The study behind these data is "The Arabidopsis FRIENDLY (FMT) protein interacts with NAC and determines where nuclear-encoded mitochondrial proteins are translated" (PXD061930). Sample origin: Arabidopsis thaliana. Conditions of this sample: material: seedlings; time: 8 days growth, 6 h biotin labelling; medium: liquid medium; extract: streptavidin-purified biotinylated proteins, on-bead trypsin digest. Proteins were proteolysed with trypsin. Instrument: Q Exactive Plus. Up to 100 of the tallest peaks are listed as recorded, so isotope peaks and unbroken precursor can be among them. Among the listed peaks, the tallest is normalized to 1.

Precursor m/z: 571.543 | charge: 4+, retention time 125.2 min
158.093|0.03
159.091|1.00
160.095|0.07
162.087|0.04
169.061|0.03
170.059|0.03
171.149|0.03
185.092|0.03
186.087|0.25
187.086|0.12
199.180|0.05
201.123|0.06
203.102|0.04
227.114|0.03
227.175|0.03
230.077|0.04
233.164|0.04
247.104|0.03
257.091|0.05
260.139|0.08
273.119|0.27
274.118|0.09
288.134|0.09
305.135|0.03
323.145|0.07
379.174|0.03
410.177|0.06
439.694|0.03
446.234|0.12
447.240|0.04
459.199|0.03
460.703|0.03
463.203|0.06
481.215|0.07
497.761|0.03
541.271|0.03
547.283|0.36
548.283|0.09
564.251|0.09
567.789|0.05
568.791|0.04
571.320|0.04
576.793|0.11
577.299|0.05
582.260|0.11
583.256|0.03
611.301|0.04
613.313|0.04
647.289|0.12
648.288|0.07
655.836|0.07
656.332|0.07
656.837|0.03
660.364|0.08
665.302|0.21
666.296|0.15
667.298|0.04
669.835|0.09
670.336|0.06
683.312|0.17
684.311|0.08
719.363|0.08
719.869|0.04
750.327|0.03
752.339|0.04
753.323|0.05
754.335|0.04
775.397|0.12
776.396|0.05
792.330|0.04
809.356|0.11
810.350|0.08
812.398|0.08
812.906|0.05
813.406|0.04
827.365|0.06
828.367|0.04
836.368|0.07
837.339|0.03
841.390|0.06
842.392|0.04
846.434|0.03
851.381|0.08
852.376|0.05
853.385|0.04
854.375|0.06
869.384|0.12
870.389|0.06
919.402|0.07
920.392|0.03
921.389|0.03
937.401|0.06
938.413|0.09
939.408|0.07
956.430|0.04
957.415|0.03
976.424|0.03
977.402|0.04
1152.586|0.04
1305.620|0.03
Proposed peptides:
  LFDERPHVSAWVADITSRPS (confidence 0.99)
Modified residues: none | Chemical formula: C102H155N29O31 | Explained intensity: 38% | Precursor neutral mass: 2282.143 Da | Stretches of unproven order: L1-V8, S17-R18, P19-S20
Fragment matches: Imm-W (159.091), Imm-W iso1 (160.095), y2-18 (185.092), y2 (203.102), a2 (233.164), y4 (446.234), y4 iso1 (447.240), b8^2 (497.761), b9^2 (541.271), y5 (547.283), y5 iso1 (548.283), b10-18^2 (567.789), b10^2 (576.793), b10^2 iso1 (577.299), b16^3 (613.313), y6 (660.364), b11^2 (669.835), b11^2 iso1 (670.336), b12^2 (719.363), b12^2 iso1 (719.869), y7 (775.397), y7 iso1 (776.396), b14^2 (812.398), b14^2 iso1 (812.906), b14^2 iso2 (813.406), y8 (846.434), b10 (1152.586)